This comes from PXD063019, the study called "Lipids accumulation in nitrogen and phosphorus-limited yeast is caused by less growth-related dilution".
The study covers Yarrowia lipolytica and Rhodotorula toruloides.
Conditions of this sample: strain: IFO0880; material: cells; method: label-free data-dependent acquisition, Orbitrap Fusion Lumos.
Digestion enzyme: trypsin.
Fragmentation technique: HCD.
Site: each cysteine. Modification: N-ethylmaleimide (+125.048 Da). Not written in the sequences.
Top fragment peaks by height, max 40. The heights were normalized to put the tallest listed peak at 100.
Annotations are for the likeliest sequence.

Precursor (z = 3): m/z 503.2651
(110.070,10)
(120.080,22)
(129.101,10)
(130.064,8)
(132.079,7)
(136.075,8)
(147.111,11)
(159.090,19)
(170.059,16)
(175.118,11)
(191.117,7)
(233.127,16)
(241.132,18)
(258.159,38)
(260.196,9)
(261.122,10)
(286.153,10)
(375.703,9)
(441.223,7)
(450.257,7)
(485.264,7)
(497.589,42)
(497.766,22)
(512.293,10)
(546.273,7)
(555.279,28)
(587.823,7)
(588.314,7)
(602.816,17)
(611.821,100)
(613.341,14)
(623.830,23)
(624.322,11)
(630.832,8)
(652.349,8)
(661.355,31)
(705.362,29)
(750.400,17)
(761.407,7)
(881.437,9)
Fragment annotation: 175.118 is y1, 512.293 is y4, 613.341 is y5, 750.400 is y6, 375.703 is y6^2+, 881.437 is y7, 441.223 is y7^2+, 497.766 is y8^2+, 555.279 is y9^2+, 611.821 is y10^2+, 661.355 is y11^2+, 286.153 is b2, 546.273 is y9-H2O^2+, 602.816 is y10-H2O^2+, 652.349 is y11-H2O^2+, 258.159 is a2, 497.589 is precursor-NH3^3+, 110.070 is immonium H, 159.090 is immonium W
Assignment: WVLDLMHTHSIR 0.99
Cleavages seen: 9 of 11 | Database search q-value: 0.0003 | Taxon: Rhodotorula toruloides | Observed mass: 1506.773 Da | Order taken from the database: H9-I11